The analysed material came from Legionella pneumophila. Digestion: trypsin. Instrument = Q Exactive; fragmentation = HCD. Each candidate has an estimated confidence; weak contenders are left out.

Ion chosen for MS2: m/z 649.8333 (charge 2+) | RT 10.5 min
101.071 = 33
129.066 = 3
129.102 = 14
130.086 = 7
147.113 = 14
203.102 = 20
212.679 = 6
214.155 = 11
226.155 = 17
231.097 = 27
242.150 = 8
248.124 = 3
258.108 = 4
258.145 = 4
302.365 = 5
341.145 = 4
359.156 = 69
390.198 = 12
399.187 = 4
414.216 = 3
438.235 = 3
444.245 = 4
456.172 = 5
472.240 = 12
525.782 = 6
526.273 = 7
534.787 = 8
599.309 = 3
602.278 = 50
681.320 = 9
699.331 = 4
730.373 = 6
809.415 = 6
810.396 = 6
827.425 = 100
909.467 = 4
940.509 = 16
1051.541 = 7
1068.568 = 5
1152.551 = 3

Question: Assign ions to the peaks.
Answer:
mz,ion
147.11,y1
390.20,y3
602.28,y5
730.37,y6
827.43,y7
414.22,y7 2+
940.51,y8
1068.57,y9
534.79,y9 2+
599.31,y10 2+
231.10,b2
359.16,b3
472.24,b4
909.47,b8
1152.55,b10
129.10,y1-H2O
130.09,y1-NH3
258.15,y2-H2O
809.42,y7-H2O
810.40,y7-NH3
1051.54,y9-NH3
525.78,y9-H2O 2+
526.27,y9-NH3 2+
341.15,b3-H2O
203.10,a2
444.25,a4
214.16,int QL-CO
226.16,int PK
242.15,int QL
258.11,int EQ
438.24,int PKPD
456.17,int PDNE
681.32,int PKPDNE
101.07,imm(Q)

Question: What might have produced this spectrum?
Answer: TEQLPKPDNEK
Est. probability: 99%

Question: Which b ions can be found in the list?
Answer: b2, b3, b4, b8 and b10.

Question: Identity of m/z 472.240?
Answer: m/z: 472.240 | Ion: b4 | Description: the first 4 residues (TEQL), charge 1+

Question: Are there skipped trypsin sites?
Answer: No, none.